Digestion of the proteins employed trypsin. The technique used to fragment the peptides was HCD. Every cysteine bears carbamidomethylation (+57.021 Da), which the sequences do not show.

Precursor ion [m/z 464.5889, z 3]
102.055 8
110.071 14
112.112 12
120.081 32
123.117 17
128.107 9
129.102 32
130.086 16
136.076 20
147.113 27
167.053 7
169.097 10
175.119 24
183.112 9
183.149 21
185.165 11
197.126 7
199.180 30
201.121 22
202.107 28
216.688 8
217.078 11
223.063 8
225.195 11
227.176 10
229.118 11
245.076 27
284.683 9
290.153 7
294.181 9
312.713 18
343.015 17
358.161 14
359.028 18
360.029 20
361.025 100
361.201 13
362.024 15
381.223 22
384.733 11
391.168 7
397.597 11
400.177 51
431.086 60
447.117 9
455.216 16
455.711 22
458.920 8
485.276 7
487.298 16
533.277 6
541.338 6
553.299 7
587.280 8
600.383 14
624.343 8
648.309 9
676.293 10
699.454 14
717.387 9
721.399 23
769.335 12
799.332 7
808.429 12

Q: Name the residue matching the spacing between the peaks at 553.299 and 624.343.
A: The gap amounts to 71.044; the matching residue is alanine (A) at residue mass 71.037.

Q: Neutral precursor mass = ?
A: First m/z − 1.00728, then × 3: 1390.745 Da.

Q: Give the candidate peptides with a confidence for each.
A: LLDELSPATAPHK
Confidence in the match: confident, 99%

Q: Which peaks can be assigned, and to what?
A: 129.102 y1-H2O; 199.180 a2; 147.113 y1; 721.399 y7; 381.223 y3; 130.086 y1-NH3; 110.071 Imm-H; 361.201 y7 2+; 808.429 y8; 227.176 b2; 624.343 y6; 102.055 Imm-E; 458.920 p-NH3 3+; 553.299 y5

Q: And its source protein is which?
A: Ferrochelatase, mitochondrial (Fech, P22315), residues 145 to 157.

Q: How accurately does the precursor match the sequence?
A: The deviation from the calculated m/z of 464.5892 is -0.5 ppm.